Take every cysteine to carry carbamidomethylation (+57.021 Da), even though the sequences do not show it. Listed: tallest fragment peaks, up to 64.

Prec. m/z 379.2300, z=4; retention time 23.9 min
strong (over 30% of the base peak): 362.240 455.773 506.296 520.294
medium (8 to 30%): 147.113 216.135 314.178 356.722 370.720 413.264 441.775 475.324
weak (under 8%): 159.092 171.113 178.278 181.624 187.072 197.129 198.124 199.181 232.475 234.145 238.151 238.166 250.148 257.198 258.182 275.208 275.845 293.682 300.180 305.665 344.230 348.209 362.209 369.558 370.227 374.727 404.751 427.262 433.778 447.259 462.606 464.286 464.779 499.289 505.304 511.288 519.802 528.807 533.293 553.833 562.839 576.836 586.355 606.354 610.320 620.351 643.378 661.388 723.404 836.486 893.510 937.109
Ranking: {"WRRQIIGEISKK": "99%"}
PTMs: none
Calculated monoisotopic mass: 1512.8889 Da
Mass error: +1.3 ppm
Intensity explained: 64%
Bonds covered: 9 of 11
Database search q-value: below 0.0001
Residues the ladder does not order: W1-R3
Interpreted peaks:
y1 147.11
immonium W 159.09
int IG 171.11
y3^2 181.62
int GE 187.07
int SK-H2O 198.12
int SK 216.14
y4^2 238.17
b3^2 250.15
y2-H2O 257.20
y2-NH3 258.18
y2 275.21
y5-H2O^2 293.68
b4-NH3^2 305.67
b4^2 314.18
y3-H2O 344.23
b5-NH3^2 362.21
y3 362.24
b5^2 370.72
precursor-H2O^4 374.73
b6^2 427.26
b7-NH3^2 447.26
b7^2 455.77
y4 475.32
b3 499.29
precursor^3 505.30
b8-H2O^2 511.29
b8^2 520.29
b9^2 576.84
b4-NH3 610.32
b10^2 620.35
y6-H2O 643.38
y6 661.39
b5-NH3 723.40
b6-NH3 836.49
b7-NH3 893.51

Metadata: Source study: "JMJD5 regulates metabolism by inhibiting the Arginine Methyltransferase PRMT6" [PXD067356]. Species in the dataset: Homo sapiens and Mus musculus. The sample: genotype: JMJD5 catalytically dead mutant. Digestion of the proteins employed trypsin. Fragmentation was carried out by HCD, with Orbitrap Fusion Lumos as the instrument.